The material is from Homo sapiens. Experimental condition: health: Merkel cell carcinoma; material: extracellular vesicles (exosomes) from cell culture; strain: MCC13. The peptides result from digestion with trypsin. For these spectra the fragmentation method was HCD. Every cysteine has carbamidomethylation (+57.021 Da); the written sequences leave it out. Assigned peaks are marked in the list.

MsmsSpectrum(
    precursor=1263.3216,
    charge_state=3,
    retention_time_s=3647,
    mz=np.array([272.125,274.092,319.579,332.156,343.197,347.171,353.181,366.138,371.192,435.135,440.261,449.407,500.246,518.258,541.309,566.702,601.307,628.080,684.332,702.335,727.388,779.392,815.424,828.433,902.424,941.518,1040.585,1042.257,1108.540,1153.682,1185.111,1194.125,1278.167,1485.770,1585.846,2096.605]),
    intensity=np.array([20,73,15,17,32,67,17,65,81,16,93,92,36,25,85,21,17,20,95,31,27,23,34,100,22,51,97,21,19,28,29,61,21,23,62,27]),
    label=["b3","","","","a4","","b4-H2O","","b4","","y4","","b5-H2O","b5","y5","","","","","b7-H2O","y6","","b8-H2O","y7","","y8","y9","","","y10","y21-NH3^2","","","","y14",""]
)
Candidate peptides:
  (ac)-ATGVFTTLQPGSSIPPYNTEVTETTIVITWTPAPR - high
Mods: acetylation on the N-terminus; Molecular formula: C172H267N41O55; Mass error: +1.9 ppm; Explained intensity: 54%; Source protein: Fibronectin (FN1, P02751); Location: 1078-1112; Precursor neutral mass: 3786.943 Da; Stretches of unproven order: A1-G3, T6-V21, T22-T25, P32-R35